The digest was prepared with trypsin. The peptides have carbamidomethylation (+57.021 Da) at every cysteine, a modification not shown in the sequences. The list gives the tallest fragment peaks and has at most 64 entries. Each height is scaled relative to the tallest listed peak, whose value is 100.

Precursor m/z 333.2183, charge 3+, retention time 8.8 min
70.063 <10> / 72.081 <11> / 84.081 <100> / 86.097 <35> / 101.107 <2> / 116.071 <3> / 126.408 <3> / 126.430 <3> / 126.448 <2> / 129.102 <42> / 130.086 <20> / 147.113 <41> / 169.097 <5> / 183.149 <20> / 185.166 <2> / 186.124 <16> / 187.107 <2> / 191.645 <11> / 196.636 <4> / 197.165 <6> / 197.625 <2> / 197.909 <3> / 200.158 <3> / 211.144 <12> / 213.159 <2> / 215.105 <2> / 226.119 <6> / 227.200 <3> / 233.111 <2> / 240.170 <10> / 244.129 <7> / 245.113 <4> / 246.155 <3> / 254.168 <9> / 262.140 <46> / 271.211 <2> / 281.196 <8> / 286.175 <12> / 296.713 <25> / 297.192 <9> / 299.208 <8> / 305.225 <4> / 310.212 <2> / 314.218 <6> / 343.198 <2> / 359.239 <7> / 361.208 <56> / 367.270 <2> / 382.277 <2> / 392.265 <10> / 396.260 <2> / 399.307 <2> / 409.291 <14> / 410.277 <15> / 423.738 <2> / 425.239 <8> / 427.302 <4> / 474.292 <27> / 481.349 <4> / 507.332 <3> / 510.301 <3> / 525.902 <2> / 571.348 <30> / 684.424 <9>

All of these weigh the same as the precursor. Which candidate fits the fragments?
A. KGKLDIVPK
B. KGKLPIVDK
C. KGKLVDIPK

B
A count of matched b and y ions gives 7 for A, 10 for B and 7 for C.

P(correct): 0.99
Assignments: {"70.063": "Imm-P", "72.081": "Imm-V", "84.081": "Imm-K-NH3", "86.097": "Imm-L/I", "101.107": "a1", "129.102": "y1-H2O", "130.086": "y1-NH3", "147.113": "y1", "169.097": "b2-NH3", "183.149": "LP-CO internal", "185.166": "IV-CO internal", "186.124": "b2", "211.144": "LP internal", "213.159": "IV internal", "244.129": "y2-H2O", "245.113": "y2-NH3", "254.168": "b5-NH3^2+", "262.140": "y2", "286.175": "y5^2+", "297.192": "b3-NH3", "299.208": "GKL internal", "310.212": "PIV internal", "314.218": "b3", "343.198": "y3-H2O", "361.208": "y3", "396.260": "GKLP internal", "399.307": "a4", "409.291": "b4-H2O", "410.277": "b4-NH3", "425.239": "PIVD internal", "427.302": "b4", "474.292": "y4", "507.332": "b5-NH3", "571.348": "y5", "684.424": "y6"}